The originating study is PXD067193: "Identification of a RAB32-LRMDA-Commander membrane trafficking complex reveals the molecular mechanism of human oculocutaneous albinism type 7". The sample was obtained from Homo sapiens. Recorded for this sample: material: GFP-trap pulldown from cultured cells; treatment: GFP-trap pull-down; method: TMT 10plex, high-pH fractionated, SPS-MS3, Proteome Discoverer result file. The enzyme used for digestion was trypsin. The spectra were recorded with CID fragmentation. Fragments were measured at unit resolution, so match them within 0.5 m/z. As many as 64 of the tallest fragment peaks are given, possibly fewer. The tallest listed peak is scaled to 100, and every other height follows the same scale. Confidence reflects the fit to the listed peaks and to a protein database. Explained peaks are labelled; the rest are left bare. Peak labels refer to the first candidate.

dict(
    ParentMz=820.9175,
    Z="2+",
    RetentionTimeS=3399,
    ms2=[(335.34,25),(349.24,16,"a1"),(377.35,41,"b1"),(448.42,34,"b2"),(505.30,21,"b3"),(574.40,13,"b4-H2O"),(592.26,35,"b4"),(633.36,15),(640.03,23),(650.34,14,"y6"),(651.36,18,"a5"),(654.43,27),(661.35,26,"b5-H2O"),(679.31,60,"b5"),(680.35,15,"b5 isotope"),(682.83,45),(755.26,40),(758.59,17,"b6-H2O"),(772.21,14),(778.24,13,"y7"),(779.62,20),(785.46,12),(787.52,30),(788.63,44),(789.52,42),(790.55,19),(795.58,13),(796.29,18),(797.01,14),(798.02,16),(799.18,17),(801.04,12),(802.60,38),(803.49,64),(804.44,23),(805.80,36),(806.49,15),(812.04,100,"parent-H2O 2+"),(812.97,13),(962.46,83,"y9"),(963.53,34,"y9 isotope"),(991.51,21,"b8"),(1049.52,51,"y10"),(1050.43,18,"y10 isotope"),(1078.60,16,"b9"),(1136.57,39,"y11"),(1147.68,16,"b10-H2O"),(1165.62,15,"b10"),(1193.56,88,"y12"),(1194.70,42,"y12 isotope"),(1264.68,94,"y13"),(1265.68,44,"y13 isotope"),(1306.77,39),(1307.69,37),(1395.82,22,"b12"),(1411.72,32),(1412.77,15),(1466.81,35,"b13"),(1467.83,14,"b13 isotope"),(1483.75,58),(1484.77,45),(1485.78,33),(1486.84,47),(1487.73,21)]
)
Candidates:
1) [TMT6plex]-FAGSSPSQSSMVAR - almost certain, 99%
Theoretical neutral mass: 1639.8191 Da | Mass error: +0.8 ppm | Matched intensity: 52% | Bonds covered: 11 of 13 | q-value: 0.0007